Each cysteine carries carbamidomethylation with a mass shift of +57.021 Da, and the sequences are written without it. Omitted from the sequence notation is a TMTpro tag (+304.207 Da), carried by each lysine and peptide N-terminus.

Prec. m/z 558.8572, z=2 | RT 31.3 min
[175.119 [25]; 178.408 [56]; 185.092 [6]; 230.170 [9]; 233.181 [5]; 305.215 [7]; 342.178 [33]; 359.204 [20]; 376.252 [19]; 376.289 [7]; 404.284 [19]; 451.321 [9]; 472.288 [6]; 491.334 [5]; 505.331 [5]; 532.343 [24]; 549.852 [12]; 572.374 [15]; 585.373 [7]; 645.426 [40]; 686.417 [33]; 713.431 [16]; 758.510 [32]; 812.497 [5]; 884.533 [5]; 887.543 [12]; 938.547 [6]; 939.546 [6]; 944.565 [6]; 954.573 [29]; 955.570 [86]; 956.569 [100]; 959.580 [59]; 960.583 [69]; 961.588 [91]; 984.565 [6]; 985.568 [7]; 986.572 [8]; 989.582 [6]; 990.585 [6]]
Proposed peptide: VQLLPSR (confidence 99%)
PTMs: only the fixed ones | Chemical formula: C44[13C]7H90N12[15N]2O13 | Share of listed intensity explained: 27% | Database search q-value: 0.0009 | Measured neutral mass: 1115.700 Da | Order not fixed by the main ion series: P5-S6
Peak labels: 175.12 is y1, 305.22 is whole tag, 342.18 is y3-NH3, 359.20 is y3, 376.29 is a1, 404.28 is b1, 472.29 is y4, 532.34 is b2, 549.85 is precursor-H2O++, 585.37 is y5, 645.43 is b3, 713.43 is y6, 758.51 is b4

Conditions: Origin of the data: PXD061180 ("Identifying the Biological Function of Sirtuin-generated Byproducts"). organism=Homo sapiens. The sample: strain: HCT116; material: cell lysate; extract: soluble fraction after 48-58 °C heat gradient; multiplexed treatments: water control, O-acetyl-ADP-ribose, ADP-ribose, nicotinamide, NAD, AMP (1 mM each). Digestion protease: trypsin. MS2 spectra: HCD, acquired on Orbitrap Fusion Lumos.